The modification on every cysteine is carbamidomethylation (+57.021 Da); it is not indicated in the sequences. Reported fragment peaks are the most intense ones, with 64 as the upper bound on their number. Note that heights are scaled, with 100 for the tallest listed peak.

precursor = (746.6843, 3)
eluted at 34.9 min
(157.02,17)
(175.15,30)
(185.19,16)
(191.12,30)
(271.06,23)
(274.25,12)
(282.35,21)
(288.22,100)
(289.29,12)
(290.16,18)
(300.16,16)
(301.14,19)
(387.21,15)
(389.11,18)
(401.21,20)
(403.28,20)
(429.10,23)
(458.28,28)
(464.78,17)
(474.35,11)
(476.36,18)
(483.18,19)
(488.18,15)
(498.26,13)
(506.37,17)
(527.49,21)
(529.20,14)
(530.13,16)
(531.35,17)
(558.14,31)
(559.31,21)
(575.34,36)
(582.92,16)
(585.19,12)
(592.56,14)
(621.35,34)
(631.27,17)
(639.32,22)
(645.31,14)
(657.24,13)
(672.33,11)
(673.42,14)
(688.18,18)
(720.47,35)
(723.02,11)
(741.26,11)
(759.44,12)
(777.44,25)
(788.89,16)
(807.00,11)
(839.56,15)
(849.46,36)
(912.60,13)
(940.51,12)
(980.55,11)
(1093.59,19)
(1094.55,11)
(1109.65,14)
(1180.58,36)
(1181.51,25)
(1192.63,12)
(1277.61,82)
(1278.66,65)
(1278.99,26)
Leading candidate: SMAADVMAALPSDEEVFADLR (confidence 0.99)
Elemental formula: C95H152N24O34S2 | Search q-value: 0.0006 | Source protein: Uncharacterized protein (CHLRE_16g659950v5, A8J8M5) | Protein positions: 229-249 | Precursor neutral mass: 2237.031 Da
Fragment assignments:
y1	175.15
a2	191.12
y2	288.22
b3	290.16
y3	403.28
y4	474.35
b5	476.36
b11²⁺	530.13
b6	575.34
y5	621.35
y11²⁺	639.32
y6	720.47
b8	777.44
y7	849.46
y9	1093.59
y9+i	1094.55
y10	1180.58
y10+i	1181.51
y11	1277.61
y11+i	1278.66

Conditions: Species of origin: Chlamydomonas reinhardtii. The sample: material: cells; genotype: expressing Venus-3xFLAG-tagged chloroplast protein; treatment: anti-FLAG affinity purification; medium: TP medium, air bubbling, 150 umol photons m-2 s-1 light; extract: FLAG pull-down eluate, in-gel tryptic digest. Proteolysis was carried out with trypsin. Note that the instrument was Orbitrap Fusion Lumos. Fragment m/z values are accurate only to about 0.5.